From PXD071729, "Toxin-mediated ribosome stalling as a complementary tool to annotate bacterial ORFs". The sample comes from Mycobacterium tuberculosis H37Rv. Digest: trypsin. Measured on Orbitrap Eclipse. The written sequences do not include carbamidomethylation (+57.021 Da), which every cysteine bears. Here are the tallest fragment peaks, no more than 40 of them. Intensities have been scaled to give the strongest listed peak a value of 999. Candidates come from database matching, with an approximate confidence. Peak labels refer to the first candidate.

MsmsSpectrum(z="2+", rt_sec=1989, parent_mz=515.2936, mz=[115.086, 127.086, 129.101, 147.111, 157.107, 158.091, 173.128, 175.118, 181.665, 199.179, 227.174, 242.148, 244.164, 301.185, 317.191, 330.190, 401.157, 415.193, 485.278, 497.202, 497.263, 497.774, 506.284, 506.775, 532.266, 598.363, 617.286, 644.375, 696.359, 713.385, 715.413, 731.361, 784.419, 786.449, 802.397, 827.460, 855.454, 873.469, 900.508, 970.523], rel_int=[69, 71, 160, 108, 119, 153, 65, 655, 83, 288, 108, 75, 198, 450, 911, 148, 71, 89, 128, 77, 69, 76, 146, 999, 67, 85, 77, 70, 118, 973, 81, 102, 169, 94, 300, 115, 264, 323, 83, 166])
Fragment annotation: 175.118 y1 +R | 317.191 y3 +AA | 644.375 y6 +VLD | 715.413 y7 +A | 786.449 y8 +A | 873.469 y9 +S | 485.278 b5 | 598.363 b6 +L | 713.385 b7 +D | 784.419 b8 +A | 855.454 b9 +A | 157.107 y1-H2O | 158.091 y1-NH3 | 415.193 y4-NH3 | 696.359 b7-NH3 | 506.284 precursor-H2O 2+ | 506.775 precursor-NH3 2+ | 242.148 int AAV
Proposed peptides: {"RSAAVLDAAR": "secure, 99%"}
Modified residues: none; Monoisotopic mass: 1028.5727 Da; Intensity explained: 65%; Bond coverage: 9 of 9; Protein match: Uncharacterized protein Rv3778c (Rv3778c, P9WQ67); Location: 58-67; Order taken from the database: none